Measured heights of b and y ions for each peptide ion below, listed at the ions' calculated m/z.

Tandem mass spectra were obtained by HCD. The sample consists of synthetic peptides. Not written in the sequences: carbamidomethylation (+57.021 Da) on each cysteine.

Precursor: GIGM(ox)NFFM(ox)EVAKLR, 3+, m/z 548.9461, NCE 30
(171.113, 26) = b2
(175.119, 8) = y1
(228.134, 13) = b3
(244.171, 2) = y4++
(288.203, 9) = y2
(293.705, 3) = y5++
(358.227, 2) = y6++
(375.170, 3) = b4
(416.298, 9) = y3
(431.744, 9) = y7++
(487.335, 27) = y4
(505.279, 31) = y8++
(578.813, 21) = y9++
(586.404, 12) = y5
(635.834, 63) = y10++
(709.352, 11) = y11++
(715.446, 14) = y6
(737.863, 100) = y12++
(862.482, 10) = y7
(1009.550, 11) = y8
(1156.618, 4) = y9
(1270.661, 2) = y10

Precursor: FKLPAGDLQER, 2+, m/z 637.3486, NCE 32
(175.119, 4) = y1
(276.171, 34) = b2
(389.255, 37) = b3
(432.220, 1) = y3
(443.225, 20) = y8++
(499.767, 6) = y9++
(545.304, 12) = y4
(563.814, 1) = y10++
(660.331, 1) = y5
(717.353, 6) = y6
(788.390, 8) = y7
(885.442, 100) = y8
(998.527, 21) = y9

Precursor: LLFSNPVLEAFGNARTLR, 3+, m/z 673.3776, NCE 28
(175.119, 2) = y1
(227.175, 27) = b2
(374.244, 4) = b3
(461.276, 1) = b4
(503.283, 4) = y9++
(567.804, 5) = y10++
(575.319, 2) = b5
(624.346, 7) = y11++
(673.881, 9) = y12++
(722.407, 81) = y13++
(779.428, 20) = y14++
(822.944, 48) = y15++
(896.479, 100) = y16++
(953.021, 8) = y17++

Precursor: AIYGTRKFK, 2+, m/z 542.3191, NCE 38
(147.113, 13) = y1
(185.128, 15) = b2
(294.181, 5) = y2
(368.727, 3) = y6++
(422.276, 3) = y3
(450.259, 21) = y7++
(506.801, 4) = y8++
(578.377, 2) = y4
(662.362, 1) = b6
(679.425, 6) = y5
(736.446, 44) = y6
(790.457, 5) = b7
(899.510, 100) = y7
(937.525, 1) = b8
(1012.594, 3) = y8

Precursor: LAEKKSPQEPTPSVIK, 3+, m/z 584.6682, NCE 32
(147.113, 32) = y1
(185.128, 40) = b2
(260.197, 20) = y2
(272.179, 3) = y5++
(314.171, 7) = b3
(359.265, 2) = y3
(371.229, 28) = y7++
(441.756, 7) = b8++
(442.266, 3) = b4
(446.297, 2) = y4
(506.277, 23) = b9++
(543.350, 46) = y5
(548.306, 8) = y10++
(554.803, 3) = b10++
(570.361, 4) = b5
(591.822, 3) = y11++
(605.327, 12) = b11++
(644.398, 11) = y6
(655.869, 12) = y12++
(657.393, 9) = b6
(697.370, 14) = b13++
(719.917, 21) = y13++
(741.451, 100) = y7
(746.904, 19) = b14++
(784.438, 28) = y14++
(803.446, 6) = b15++
(819.957, 24) = y15++
(870.493, 17) = y8
(882.504, 4) = b8
(1011.547, 12) = b9
(1095.604, 13) = y10
(1182.636, 7) = y11
(1209.647, 3) = b11
(1310.731, 3) = y12
(1492.801, 2) = b14

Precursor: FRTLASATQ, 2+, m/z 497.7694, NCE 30
(147.076, 100) = y1
(248.124, 48) = y2
(304.177, 7) = b2
(319.161, 10) = y3
(338.692, 2) = b6++
(374.211, 2) = b7++
(405.224, 8) = b3
(406.193, 11) = y4
(424.235, 4) = y8++
(424.735, 6) = b8++
(477.230, 23) = y5
(518.309, 7) = b4
(589.346, 22) = b5
(590.314, 30) = y6
(676.378, 23) = b6
(691.362, 7) = y7
(747.415, 59) = b7
(847.463, 2) = y8
(848.462, 50) = b8

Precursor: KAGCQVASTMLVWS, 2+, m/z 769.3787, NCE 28
(106.050, 2) = y1
(200.139, 3) = b2
(292.129, 90) = y2
(391.198, 7) = y3
(452.221, 5) = b9++
(517.742, 18) = b10++
(545.250, 2) = b5
(574.284, 24) = b11++
(623.818, 10) = b12++
(644.318, 14) = b6
(715.356, 16) = b7
(716.857, 31) = b13++
(802.388, 6) = b8
(903.435, 18) = b9
(1034.476, 49) = b10
(1147.560, 71) = b11
(1246.628, 100) = b12

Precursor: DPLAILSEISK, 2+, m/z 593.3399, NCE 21
(147.113, 5) = y1
(213.087, 17) = b2
(234.145, 15) = y2
(326.171, 59) = b3
(347.229, 6) = y3
(397.208, 100) = b4
(476.271, 14) = y4
(487.300, 14) = y9++
(510.292, 51) = b5
(535.826, 16) = y10++
(563.304, 52) = y5
(623.376, 30) = b6
(676.388, 76) = y6
(710.408, 9) = b7
(789.472, 98) = y7
(839.451, 3) = b8
(860.509, 67) = y8
(952.535, 7) = b9
(973.593, 14) = y9
(1039.567, 3) = b10

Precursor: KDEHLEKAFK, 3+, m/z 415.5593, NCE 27
(147.113, 38) = y1
(247.160, 6) = y4++
(255.619, 8) = b4++
(294.181, 11) = y2
(365.218, 15) = y3
(368.224, 17) = y6++
(376.682, 7) = b6++
(436.753, 19) = y7++
(476.248, 12) = b8++
(493.313, 16) = y4
(501.274, 16) = y8++
(510.231, 29) = b4
(549.783, 33) = b9++
(558.788, 100) = y9++
(622.356, 24) = y5
(735.440, 10) = y6
(752.357, 9) = b6

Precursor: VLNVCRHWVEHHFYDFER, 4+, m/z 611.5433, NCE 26
(175.119, 4) = y1
(213.160, 12) = b2
(327.203, 2) = b3
(438.698, 2) = y6++
(440.235, 4) = b7++
(451.230, 7) = y3
(507.227, 21) = y7++
(523.261, 17) = b12+++
(533.274, 3) = b8++
(566.257, 5) = y4
(572.284, 7) = b13+++
(575.757, 9) = y8++
(582.808, 1) = b9++
(626.639, 2) = b14+++
(647.330, 9) = b10++
(664.981, 5) = b15+++
(673.301, 8) = y14+++
(689.812, 7) = y10++
(706.323, 11) = y15+++
(715.859, 21) = b11++
(729.320, 19) = y5
(744.338, 100) = y16+++
(757.018, 4) = b17+++
(782.032, 34) = y17+++
(782.852, 6) = y11++
(784.389, 8) = b12++
(876.389, 15) = y6
(879.462, 3) = b7
(1013.448, 4) = y7

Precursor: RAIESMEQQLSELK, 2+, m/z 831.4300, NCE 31
(147.113, 68) = y1
(260.197, 100) = y2
(341.230, 8) = b3
(389.239, 18) = y3
(409.197, 13) = b7++
(470.272, 33) = b4
(473.227, 13) = b8++
(476.271, 62) = y4
(537.256, 60) = b9++
(557.304, 22) = b5
(589.356, 26) = y5
(593.798, 40) = b10++
(637.314, 21) = b11++
(688.345, 36) = b6
(817.387, 80) = b7
(945.446, 65) = b8
(1073.504, 92) = b9
(1186.589, 38) = b10
(1192.588, 9) = y10
(1273.620, 28) = b11
(1402.663, 76) = b12
(1515.747, 28) = b13

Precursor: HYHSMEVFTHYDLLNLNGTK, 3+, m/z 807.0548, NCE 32
(147.113, 10) = y1
(248.160, 7) = y2
(301.130, 100) = b2
(305.182, 18) = y3
(393.155, 9) = b6++
(419.225, 19) = y4
(438.188, 5) = b3
(442.690, 10) = b7++
(516.224, 2) = b8++
(525.220, 3) = b4
(532.309, 9) = y5
(566.748, 4) = b9++
(635.277, 6) = b10++
(644.338, 13) = y11++
(646.352, 18) = y6
(656.261, 3) = b5
(694.862, 4) = y12++
(716.809, 3) = b11++
(759.436, 12) = y7
(768.396, 2) = y13++
(774.322, 16) = b12++
(785.304, 11) = b6
(830.864, 9) = b13++
(872.520, 14) = y8
(882.452, 2) = y15++
(884.372, 15) = b7
(887.406, 7) = b14++
(944.428, 6) = b15++
(947.972, 3) = y16++
(987.547, 25) = y9
(991.488, 11) = y17++
(1000.970, 1) = b16++
(1031.440, 8) = b8
(1060.017, 20) = y18++
(1086.502, 1) = b18++
(1132.488, 11) = b9
(1141.549, 5) = y19++
(1150.610, 30) = y10
(1287.669, 10) = y11
(1388.717, 6) = y12
(1535.785, 4) = y13

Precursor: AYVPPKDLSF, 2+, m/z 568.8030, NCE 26
(166.086, 8) = y1
(235.108, 58) = b2
(253.118, 4) = y2
(334.176, 16) = b3
(402.219, 43) = y7++
(451.753, 9) = y8++
(706.377, 10) = y6
(803.430, 100) = y7
(884.488, 4) = b8
(902.498, 8) = y8
(971.520, 5) = b9